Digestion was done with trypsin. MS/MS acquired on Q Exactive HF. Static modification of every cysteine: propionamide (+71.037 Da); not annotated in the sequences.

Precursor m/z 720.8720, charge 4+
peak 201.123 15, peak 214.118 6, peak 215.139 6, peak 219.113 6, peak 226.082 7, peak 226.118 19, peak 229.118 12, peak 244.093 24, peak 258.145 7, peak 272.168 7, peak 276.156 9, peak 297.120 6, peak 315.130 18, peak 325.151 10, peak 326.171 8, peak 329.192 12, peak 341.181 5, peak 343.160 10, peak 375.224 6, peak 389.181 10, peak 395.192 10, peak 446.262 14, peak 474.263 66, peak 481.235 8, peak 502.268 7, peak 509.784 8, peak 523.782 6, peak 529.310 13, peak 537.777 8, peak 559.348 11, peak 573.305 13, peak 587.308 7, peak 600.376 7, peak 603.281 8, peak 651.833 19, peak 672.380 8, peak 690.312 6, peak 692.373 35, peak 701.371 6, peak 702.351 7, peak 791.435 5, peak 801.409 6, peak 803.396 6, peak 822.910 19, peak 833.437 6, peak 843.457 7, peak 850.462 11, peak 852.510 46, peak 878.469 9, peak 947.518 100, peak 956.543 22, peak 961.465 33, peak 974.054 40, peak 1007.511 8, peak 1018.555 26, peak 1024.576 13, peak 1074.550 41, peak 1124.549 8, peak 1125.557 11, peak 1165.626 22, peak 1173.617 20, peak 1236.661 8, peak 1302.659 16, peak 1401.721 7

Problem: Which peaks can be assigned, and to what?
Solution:
mz,ion
276.156,y2 +EK
375.224,y3 +V
446.262,y4 +A
559.348,y5 +L
850.462,y7 +QY
947.518,y8 +P
474.263,y8++
1018.555,y9 +A
509.784,y9++
1165.626,y10 +F
1236.661,y11 +A
600.376,b6
961.465,b9 +DMD
481.235,b9++
1074.550,b10 +L
537.777,b10++
1173.617,b11 +V
587.308,b11++
1302.659,b12 +E
651.833,b12++
1401.721,b13 +V
701.371,b13++
822.910,b15++ +NE
258.145,y2-H2O
833.437,y7-NH3
341.181,b4-H2O
201.123,int LS
214.118,int VN
219.113,int AF
226.082,int NE-H2O
226.118,int PQ
244.093,int NE
297.120,int NEA-H2O
315.130,int NEA
325.151,int EVN-H2O
343.160,int EVN
389.181,int PQY
502.268,int PQYL
573.305,int PQYLA

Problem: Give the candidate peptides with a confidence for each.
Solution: {"TGLSLKDMDLVEVNEAFAPQYLAVEK": "99%"}
Probable co-eluting peptide: DLEKPFLLPVESVYSIPGR [z=3] - b2 229.118, y3 329.192, y5 529.310, y6 692.373, y7 791.435, b7 843.457, y8 878.469, b8 956.543, y9 1007.511